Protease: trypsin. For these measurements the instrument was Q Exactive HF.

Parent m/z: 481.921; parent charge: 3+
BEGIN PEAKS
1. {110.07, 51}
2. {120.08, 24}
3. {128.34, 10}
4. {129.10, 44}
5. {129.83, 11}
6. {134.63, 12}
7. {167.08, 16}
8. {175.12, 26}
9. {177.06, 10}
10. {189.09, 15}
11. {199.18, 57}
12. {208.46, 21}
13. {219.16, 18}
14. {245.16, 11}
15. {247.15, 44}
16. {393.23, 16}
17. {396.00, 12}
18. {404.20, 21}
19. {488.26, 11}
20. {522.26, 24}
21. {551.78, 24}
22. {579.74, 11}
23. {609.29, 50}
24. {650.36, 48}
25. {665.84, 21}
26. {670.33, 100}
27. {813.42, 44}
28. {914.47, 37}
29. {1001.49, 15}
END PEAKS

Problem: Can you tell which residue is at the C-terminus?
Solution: R, arginine.

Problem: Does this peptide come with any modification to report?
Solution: Modifications to report: none.

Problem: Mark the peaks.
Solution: 199.18: a2 | 609.29: y10²⁺ | 650.36: y5 | 813.42: y6 | 914.47: y7 | 175.12: y1 | 120.08: imm. F | 522.26: y4 | 551.78: y9²⁺ | 665.84: y11²⁺ | 393.23: y3 | 189.09: int(TS) | 1001.49: y8

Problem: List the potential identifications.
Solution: {"LLDTSTYKEAFR": "99%"}